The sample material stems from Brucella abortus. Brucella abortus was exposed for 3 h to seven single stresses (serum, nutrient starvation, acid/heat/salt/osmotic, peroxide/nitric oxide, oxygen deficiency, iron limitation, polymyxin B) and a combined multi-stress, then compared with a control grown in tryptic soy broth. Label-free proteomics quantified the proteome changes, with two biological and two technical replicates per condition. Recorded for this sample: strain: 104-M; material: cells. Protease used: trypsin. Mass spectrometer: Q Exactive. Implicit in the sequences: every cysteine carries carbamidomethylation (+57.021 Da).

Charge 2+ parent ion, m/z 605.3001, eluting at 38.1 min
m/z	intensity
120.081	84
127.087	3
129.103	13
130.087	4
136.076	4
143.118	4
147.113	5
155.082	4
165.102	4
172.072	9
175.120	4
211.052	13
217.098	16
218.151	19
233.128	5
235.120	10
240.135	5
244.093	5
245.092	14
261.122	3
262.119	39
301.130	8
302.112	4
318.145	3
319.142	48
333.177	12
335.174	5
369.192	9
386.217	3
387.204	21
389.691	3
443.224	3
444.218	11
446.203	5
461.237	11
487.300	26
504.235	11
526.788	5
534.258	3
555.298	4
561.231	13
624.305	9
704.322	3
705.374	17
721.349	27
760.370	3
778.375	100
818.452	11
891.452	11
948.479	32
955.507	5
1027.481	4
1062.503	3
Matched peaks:
- 147.113: y1 +K
- 218.151: y2 +A
- 333.177: y3 +D
- 461.237: y4 +Q
- 624.305: y5 +Y
- 721.349: y6 +P
- 778.375: y7 +G
- 389.691: y7^2+
- 891.452: y8 +I
- 948.479: y9 +G
- 262.119: b2 +FN
- 319.142: b3 +G
- 129.103: y1-H2O
- 130.087: y1-NH3
- 443.224: y4-H2O
- 704.322: y6-NH3
- 760.370: y7-H2O
- 245.092: b2-NH3
- 301.130: b3-H2O
- 302.112: b3-NH3
- 127.087: internal GP-CO
- 155.082: internal GP
- 172.072: internal NG
- 233.128: internal PY-CO
- 244.093: internal QD
- 261.122: internal PY
- 318.145: internal GPY
- 446.203: internal GPYQ
- 120.081: imm(F)
- 136.076: imm(Y)
Candidates, best first:
1) FNGIGPYQDAK, 0.99
Modified residues: none | Formula: C55H80N14O17 | Error: +2.5 ppm | Backbone bonds with an ion: 9 of 10 | Protein match: Outer membrane protein assembly factor BamA (bamA, Q57CY5) | Residues: 669-679 | Taxon: Brucella abortus | Residues the ladder does not order: F1-N2